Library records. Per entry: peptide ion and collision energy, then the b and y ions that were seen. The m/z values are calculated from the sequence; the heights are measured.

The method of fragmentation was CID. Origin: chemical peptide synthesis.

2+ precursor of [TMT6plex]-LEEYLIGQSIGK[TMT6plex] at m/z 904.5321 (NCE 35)
peak(343.254, 9) <b1>; peak(376.276, 9) <y1>;
peak(433.297, 30) <y2>; peak(472.297, 22) <b2>;
peak(546.381, 12) <y3>; peak(601.339, 38) <b3>;
peak(633.413, 29) <y4>; peak(761.472, 9) <y5>;
peak(764.403, 53) <b4>; peak(818.493, 100) <y6>;
peak(877.487, 69) <b5>; peak(931.577, 45) <y7>;
peak(990.571, 69) <b6>; peak(1044.661, 28) <y8>;
peak(1047.592, 17) <b7>; peak(1175.651, 19) <b8>;
peak(1207.725, 26) <y9>; peak(1262.683, 9) <b9>;
peak(1336.767, 14) <y10>; peak(1375.767, 3) <b10>;
peak(1432.788, 5) <b11>; peak(1465.810, 12) <y11>

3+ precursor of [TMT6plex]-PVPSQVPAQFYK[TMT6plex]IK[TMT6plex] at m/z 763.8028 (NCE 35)
peak(327.223, 1) <b1>; peak(376.276, 15) <y1>;
peak(423.812, 2) <y3^2>; peak(426.291, 30) <b2>;
peak(489.360, 10) <y2>; peak(505.344, 7) <y4^2>;
peak(523.344, 2) <b3>; peak(578.878, 6) <y5^2>;
peak(610.376, 4) <b4>; peak(642.908, 5) <y6^2>;
peak(678.426, 2) <y7^2>; peak(726.953, 69) <y8^2>;
peak(738.435, 18) <b5>; peak(776.487, 9) <y9^2>;
peak(837.503, 28) <b6>; peak(840.516, 2) <y10^2>;
peak(846.618, 9) <y3>; peak(884.032, 7) <y11^2>;
peak(901.024, 13) <b12^2>; peak(932.558, 100) <y12^2>;
peak(934.556, 3) <b7>; peak(957.566, 17) <b13^2>;
peak(982.093, 6) <y13^2>; peak(1005.593, 3) <b8>;
peak(1009.681, 12) <y4>; peak(1133.652, 4) <b9>;
peak(1156.749, 7) <y5>; peak(1280.720, 2) <b10>;
peak(1284.808, 2) <y6>; peak(1355.845, 2) <y7>;
peak(1452.898, 20) <y8>; peak(1551.966, 1) <y9>

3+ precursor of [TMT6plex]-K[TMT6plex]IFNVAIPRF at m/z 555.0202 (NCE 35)
peak(294.218, 30) <b1^2>; peak(350.760, 31) <b2^2>;
peak(351.719, 7) <y6^2>; peak(408.740, 1) <y7^2>;
peak(419.240, 16) <y3>; peak(424.294, 45) <b3^2>;
peak(481.315, 78) <b4^2>; peak(482.274, 36) <y8^2>;
peak(530.850, 60) <b5^2>; peak(532.324, 16) <y4>;
peak(538.816, 1) <y9^2>; peak(566.368, 100) <b6^2>;
peak(587.428, 6) <b1>; peak(603.361, 39) <y5>;
peak(622.910, 64) <b7^2>; peak(671.437, 6) <b8^2>;
peak(700.512, 1) <b2>; peak(702.430, 19) <y6>;
peak(749.487, 3) <b9^2>; peak(816.473, 28) <y7>;
peak(847.581, 1) <b3>; peak(963.541, 18) <y8>;
peak(1076.625, 7) <y9>; peak(1131.729, 3) <b6>

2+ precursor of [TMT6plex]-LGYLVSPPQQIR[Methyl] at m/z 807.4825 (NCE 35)
peak(343.254, 12) <b1>; peak(376.724, 5) <y6^2>;
peak(400.276, 13) <b2>; peak(430.277, 1) <y3>;
peak(563.339, 32) <b3>; peak(655.389, 4) <y5>;
peak(676.423, 48) <b4>; peak(752.441, 62) <y6>;
peak(775.492, 100) <b5>; peak(839.473, 57) <y7>;
peak(862.524, 66) <b6>; peak(938.542, 35) <y8>;
peak(959.576, 1) <b7>; peak(1051.626, 25) <y9>;
peak(1184.688, 5) <b9>; peak(1214.689, 7) <y10>;
peak(1271.711, 20) <y11>; peak(1312.746, 4) <b10>;
peak(1425.830, 6) <b11>

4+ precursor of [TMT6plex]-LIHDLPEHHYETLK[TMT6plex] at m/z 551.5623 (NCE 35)
peak(297.202, 13) <b3^2>; peak(340.529, 1) <y6^3>;
peak(343.254, 5) <b1>; peak(354.716, 68) <b4^2>;
peak(376.276, 23) <y1>; peak(386.215, 1) <y7^3>;
peak(395.559, 1) <b8^3>; peak(411.258, 26) <b5^2>;
peak(429.229, 2) <y8^3>; peak(441.760, 15) <y5^2>;
peak(456.338, 19) <b2>; peak(459.784, 4) <b6^2>;
peak(461.580, 11) <y9^3>; peak(489.360, 17) <y2>;
peak(495.600, 18) <b10^3>; peak(499.275, 11) <y10^3>;
peak(510.290, 17) <y6^2>; peak(524.305, 9) <b7^2>;
peak(537.617, 9) <y11^3>; peak(538.614, 35) <b11^3>;
peak(572.297, 13) <b12^3>; peak(578.819, 24) <y7^2>;
peak(583.304, 5) <y12^3>; peak(590.407, 20) <y3>;
peak(592.835, 12) <b8^2>; peak(593.397, 15) <b3>;
peak(609.991, 3) <b13^3>; peak(643.341, 4) <y8^2>;
peak(661.364, 15) <b9^2>; peak(691.867, 100) <y9^2>;
peak(708.424, 21) <b4>; peak(719.450, 15) <y4>;
peak(742.896, 3) <b10^2>; peak(748.409, 27) <y10^2>;
peak(805.922, 15) <y11^2>; peak(807.417, 7) <b11^2>;
peak(821.508, 9) <b5>; peak(857.941, 1) <b12^2>;
peak(882.513, 10) <y5>; peak(1019.572, 2) <y6>;
peak(1047.604, 1) <b7>

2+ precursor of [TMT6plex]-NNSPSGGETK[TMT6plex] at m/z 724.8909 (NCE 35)
peak(344.213, 15) <b1>; peak(376.276, 27) <y1>;
peak(452.750, 4) <y7^2>; peak(458.256, 24) <b2>;
peak(477.323, 40) <y2>; peak(545.288, 57) <b3>;
peak(553.288, 4) <y9^2>; peak(606.366, 10) <y3>;
peak(642.341, 5) <b4>; peak(663.387, 16) <y4>;
peak(720.409, 6) <y5>; peak(729.373, 2) <b5>;
peak(786.394, 6) <b6>; peak(807.441, 12) <y6>;
peak(843.416, 7) <b7>; peak(904.494, 100) <y7>;
peak(972.458, 37) <b8>; peak(991.526, 27) <y8>;
peak(1073.506, 9) <b9>; peak(1105.569, 21) <y9>

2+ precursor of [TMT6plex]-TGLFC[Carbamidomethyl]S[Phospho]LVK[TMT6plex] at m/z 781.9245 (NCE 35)
peak(331.218, 12) <b1>; peak(376.276, 100) <y1>;
peak(378.217, 6) <y4^2>; peak(388.239, 10) <b2>;
peak(458.232, 1) <y5^2>; peak(475.344, 25) <y2>;
peak(501.323, 25) <b3>; peak(588.428, 58) <y3>;
peak(616.819, 3) <y8^2>; peak(648.392, 34) <b4>;
peak(755.427, 15) <y4>; peak(808.422, 17) <b5>;
peak(915.457, 6) <y5>; peak(975.421, 2) <b6>;
peak(1062.526, 11) <y6>; peak(1088.505, 3) <b7>;
peak(1175.610, 3) <y7>; peak(1187.573, 48) <b8>;
peak(1232.631, 11) <y8>